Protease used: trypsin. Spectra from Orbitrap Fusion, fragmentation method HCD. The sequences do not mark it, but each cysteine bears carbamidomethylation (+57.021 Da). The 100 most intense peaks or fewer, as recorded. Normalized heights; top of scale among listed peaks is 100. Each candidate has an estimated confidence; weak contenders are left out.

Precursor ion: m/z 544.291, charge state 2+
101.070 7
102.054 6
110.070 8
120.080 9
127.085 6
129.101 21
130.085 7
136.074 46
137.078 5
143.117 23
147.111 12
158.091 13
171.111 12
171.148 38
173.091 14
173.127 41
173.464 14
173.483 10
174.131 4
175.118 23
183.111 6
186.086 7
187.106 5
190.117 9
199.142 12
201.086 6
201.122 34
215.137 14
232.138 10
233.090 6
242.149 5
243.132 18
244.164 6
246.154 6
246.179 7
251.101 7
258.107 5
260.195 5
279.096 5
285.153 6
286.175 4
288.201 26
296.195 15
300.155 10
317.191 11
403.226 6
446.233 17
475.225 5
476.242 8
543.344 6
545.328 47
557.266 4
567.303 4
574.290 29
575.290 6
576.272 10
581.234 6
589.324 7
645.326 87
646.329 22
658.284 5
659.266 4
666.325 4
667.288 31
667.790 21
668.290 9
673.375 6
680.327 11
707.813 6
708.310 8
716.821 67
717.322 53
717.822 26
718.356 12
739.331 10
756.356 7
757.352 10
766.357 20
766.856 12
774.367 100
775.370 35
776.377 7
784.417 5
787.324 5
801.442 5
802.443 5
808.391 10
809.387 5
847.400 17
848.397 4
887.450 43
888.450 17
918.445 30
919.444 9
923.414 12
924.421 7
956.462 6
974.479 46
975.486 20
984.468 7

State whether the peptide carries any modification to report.
No, there is none to report.

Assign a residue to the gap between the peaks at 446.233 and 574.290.
The distance between the peaks is 128.057, which fits the residue mass of glutamine (Q), 128.059.

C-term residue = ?
Arginine, written R.

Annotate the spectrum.
101.070: imm(Q), 102.054: imm(E), 158.091: y1-NH3, 173.127: a2, 174.131: a2 iso1, 175.118: y1, 183.111: b2-H2O, 201.122: b2, 246.154: y2, 296.195: b3-H2O, 317.191: y3, 446.233: y4, 557.266: y5-NH3, 574.290: y5, 575.290: y5 iso1, 645.326: y6, 646.329: y6 iso1, 756.356: y7-H2O, 774.367: y7, 775.370: y7 iso1, 776.377: y7 iso2, 887.450: y8, 888.450: y8 iso1, 956.462: y9-H2O, 974.479: y9, 975.486: y9 iso1

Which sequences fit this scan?
LSIEAQEAAR, 99%
Looks chimeric with: AVAEELATER [z=2] - 171.111: b2, 242.149: b3, 476.242: y4, 589.324: y5, 918.445: y8